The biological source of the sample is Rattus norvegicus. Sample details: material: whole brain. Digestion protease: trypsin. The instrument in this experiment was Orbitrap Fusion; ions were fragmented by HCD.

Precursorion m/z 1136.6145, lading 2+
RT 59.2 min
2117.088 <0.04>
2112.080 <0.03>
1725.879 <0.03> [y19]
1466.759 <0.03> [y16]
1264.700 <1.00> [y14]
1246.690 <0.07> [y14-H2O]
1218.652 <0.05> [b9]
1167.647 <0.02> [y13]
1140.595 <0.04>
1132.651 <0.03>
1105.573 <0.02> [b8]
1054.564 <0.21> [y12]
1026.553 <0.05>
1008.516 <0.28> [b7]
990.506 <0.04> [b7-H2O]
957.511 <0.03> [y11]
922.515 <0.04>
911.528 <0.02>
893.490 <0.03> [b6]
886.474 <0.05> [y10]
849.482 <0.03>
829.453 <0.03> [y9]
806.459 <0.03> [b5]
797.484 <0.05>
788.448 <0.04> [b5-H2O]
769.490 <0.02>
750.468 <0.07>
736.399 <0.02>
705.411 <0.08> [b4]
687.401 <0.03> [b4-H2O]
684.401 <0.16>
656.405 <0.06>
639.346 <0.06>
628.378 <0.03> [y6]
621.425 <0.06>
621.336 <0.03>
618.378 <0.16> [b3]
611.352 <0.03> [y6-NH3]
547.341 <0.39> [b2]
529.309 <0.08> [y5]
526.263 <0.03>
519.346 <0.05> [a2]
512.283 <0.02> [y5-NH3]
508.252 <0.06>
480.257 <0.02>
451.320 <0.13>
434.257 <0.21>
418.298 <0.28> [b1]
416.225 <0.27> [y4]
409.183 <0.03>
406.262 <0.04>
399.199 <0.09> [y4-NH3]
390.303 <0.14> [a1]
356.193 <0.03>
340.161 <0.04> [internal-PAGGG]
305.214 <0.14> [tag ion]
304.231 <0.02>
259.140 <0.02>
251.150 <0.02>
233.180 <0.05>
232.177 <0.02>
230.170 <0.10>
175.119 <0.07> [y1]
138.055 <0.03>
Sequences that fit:
1. (+304.21)-LEASTSDPLPAGGGSVLPGSR [90%]
Molecular formula: C91[13C]7H163N25[15N]2O34; Theoretical neutral mass: 2271.2031 Da; Precursor error: +5.0 ppm; Intensity explained: 70%; Bond coverage: 16 of 20; Neutral mass: 2271.214 Da; Stretches of unproven order: G13-S15, P18-S20